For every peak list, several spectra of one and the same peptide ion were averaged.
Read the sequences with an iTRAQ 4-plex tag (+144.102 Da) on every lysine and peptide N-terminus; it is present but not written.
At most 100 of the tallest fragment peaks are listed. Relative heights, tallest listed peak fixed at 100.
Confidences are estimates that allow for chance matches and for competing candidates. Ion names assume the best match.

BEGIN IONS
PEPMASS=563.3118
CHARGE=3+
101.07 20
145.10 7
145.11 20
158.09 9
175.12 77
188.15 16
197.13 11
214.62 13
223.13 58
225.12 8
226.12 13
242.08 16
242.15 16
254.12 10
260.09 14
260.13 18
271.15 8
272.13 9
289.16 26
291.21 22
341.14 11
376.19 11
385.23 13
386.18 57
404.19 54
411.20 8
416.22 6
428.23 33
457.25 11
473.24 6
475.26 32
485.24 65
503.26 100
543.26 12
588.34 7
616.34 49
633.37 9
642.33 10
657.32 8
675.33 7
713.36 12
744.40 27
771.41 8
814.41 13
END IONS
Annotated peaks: 175.12 [y1], 223.13 [y3++], 416.22 [y7++], 260.13 [b1], 404.19 [b3], 503.26 [b4], 616.34 [b5], 744.40 [b6], 158.09 [y1-NH3], 428.23 [y3-NH3], 214.62 [y3-NH3++], 543.26 [y4-NH3], 272.13 [y4-NH3++], 642.33 [y5-NH3], 713.36 [y6-NH3], 814.41 [y7-NH3], 386.18 [b3-H2O], 485.24 [b4-H2O], 289.16 [a2], 376.19 [a3], 475.26 [a4], 588.34 [a5], 242.15 [LQ internal], 271.15 [NR internal], 101.07 [immonium Q], 145.11 [tag ion]
Likeliest peptide: DGSVLQLTAVDNRR
Estimated confidence: 99%
Molecular formula: C67[13C]3H122N23[15N]O24; Theoretical neutral mass: 1686.9135 Da; Bonds covered: 8 of 13; Protein match: ATP-dependent zinc metalloprotease FTSH 5, chloroplastic (FTSH5, Q9FH02); Organism: Arabidopsis thaliana

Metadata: The sample was sourced from Arabidopsis thaliana. The data were collected using HCD fragmentation.